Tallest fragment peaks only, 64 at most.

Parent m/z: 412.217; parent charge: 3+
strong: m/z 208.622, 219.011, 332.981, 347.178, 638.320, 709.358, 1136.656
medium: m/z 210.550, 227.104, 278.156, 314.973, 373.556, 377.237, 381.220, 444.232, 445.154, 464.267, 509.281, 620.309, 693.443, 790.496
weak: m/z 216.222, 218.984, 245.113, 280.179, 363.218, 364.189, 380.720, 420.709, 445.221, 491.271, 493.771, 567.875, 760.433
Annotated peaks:
  278.156 b2
  280.179 y2
  347.178 b3-H3PO4
  377.237 y3
  380.720 b7-H3PO4++
  420.709 b7-H2O++
  444.232 b4-H3PO4
  445.154 b3
  464.267 y4
  493.771 b9-H3PO4++
  693.443 y6
  760.433 b7-H3PO4
  790.496 y7
Match: DR[+6.0201]S[+79.9663]PPK[+4.0251]SPEK[+4.0251]
Certainty: 0.99
Intensity explained: 27%
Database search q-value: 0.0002
Source protein: Serine/arginine repetitive matrix protein 2 (SRRM2, Q9UQ35)
Residues: 402-411
Taxon: Homo sapiens
Neutral mass: 1233.629 Da

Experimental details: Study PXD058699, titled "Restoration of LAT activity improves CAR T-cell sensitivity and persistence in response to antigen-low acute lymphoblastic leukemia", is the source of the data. The biological material was derived from Homo sapiens. The sample was digested using trypsin. Mass spectrometer used: Q Exactive HF-X. Fragments with a clear isotope pattern were recalculated as singly charged ions.